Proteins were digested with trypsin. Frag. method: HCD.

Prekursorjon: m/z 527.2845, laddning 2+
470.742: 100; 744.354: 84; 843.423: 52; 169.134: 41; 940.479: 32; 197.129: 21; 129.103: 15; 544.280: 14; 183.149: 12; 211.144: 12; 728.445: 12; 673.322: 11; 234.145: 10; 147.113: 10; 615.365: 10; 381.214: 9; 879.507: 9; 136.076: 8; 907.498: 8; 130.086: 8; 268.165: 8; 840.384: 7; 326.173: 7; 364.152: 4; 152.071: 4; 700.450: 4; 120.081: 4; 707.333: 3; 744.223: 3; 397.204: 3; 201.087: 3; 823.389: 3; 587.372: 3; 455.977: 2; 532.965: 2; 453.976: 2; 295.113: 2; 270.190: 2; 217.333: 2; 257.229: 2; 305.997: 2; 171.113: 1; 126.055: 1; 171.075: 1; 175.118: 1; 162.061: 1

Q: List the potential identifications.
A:
1. IPVAEYFSK (99%)

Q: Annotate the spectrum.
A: 120.08 = immonium F | 129.10 = y1-H2O | 130.09 = y1-NH3 | 136.08 = immonium Y | 147.11 = y1 | 169.13 = internal-PV-CO | 171.11 = internal-VA | 183.15 = a2 | 197.13 = internal-PV | 201.09 = internal-AE | 211.14 = b2 | 234.15 = y2 | 268.17 = internal-PVA | 364.15 = internal-AEY | 381.21 = y3 | 470.74 = y8(2+) | 544.28 = y4 | 673.32 = y5 | 744.35 = y6 | 843.42 = y7 | 940.48 = y8

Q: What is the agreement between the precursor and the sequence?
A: The theoretical m/z is 527.2844, which gives an error of +0.2 ppm.